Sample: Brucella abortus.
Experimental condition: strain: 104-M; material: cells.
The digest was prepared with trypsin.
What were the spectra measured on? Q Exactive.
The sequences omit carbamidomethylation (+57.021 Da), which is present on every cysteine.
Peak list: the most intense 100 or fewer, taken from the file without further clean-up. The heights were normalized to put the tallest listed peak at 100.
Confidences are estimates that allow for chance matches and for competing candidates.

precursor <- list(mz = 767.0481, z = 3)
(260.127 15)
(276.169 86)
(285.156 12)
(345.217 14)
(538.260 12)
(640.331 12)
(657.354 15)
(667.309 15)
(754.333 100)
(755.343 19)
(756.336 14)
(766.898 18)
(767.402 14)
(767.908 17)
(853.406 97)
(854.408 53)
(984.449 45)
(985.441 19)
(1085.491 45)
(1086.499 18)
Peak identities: y2 +TR 276.169 | y4 +FD 538.260 | y5 +E 667.309 | y6 +S 754.333 | y7 +V 853.406 | y8 +M 984.449 | y9 +T 1085.491 | b3 +TTG 260.127 | b7 657.354 | y14-H2O++ 756.336 | b7-NH3 640.331 | int ANV 285.156 | y6 iso1 755.343 | y7 iso1 854.408 | y9 iso1 1086.499
Peptide call: TTGIANVLGSATQTMVSEFDTR
P(correct): 90%
Other possibilities: none found
PTMs: none | Matched intensity: 87% | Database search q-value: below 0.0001 | From protein: Kinesin (BruAb1_1029, Q57DA5) | Residues the ladder does not order: T1-G3, I4-V7, L8-Q13, F19-D20, T21-R22